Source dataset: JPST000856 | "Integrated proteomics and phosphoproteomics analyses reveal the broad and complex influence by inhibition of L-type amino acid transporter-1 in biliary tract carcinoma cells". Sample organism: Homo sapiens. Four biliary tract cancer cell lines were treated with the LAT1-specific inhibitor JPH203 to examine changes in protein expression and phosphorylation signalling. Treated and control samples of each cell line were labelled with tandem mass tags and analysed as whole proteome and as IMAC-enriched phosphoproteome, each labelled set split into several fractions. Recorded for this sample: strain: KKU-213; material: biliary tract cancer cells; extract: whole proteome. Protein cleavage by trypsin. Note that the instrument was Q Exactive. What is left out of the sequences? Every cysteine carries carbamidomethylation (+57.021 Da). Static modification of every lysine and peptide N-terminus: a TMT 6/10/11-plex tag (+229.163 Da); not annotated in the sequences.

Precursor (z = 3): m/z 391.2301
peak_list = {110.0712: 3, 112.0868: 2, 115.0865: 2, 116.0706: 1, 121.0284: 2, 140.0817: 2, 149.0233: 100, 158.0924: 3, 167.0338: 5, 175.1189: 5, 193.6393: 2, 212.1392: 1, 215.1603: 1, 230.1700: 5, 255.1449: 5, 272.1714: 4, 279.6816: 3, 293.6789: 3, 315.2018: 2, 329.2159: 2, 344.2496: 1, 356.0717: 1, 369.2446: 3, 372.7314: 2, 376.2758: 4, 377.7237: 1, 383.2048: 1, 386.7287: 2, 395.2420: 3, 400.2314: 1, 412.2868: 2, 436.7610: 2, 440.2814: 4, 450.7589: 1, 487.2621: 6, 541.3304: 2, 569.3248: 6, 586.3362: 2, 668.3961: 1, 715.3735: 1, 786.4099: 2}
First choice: RAEVSQPR
ID confidence: 0.99
Could also be: n/a
Monoisotopic mass: 1170.6672 Da | Precursor mass error: +1.1 ppm | Share of listed intensity explained: 28% | Bonds covered: 7 of 7 | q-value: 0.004 | Taxon: Homo sapiens | Observed mass: 1170.668 Da | Peptide ends: one end was not made by the enzyme | Order taken from the database: none
Peak assignments: 175.12: y1+; 272.17: y2+; 400.23: y3+; 487.26: y4+; 586.34: y5+; 715.37: y6+; 786.41: y7+; 193.64: b1++; 293.68: b3++; 386.73: b5++; 450.76: b6++; 158.09: y1-NH3+; 255.14: y2-NH3+; 383.20: y3-NH3+; 440.28: b2-NH3+; 569.32: b3-NH3+; 668.40: b4-NH3+; 377.72: b5-H2O++; 112.09: Imm-R-NH3; 230.17: cleaved tag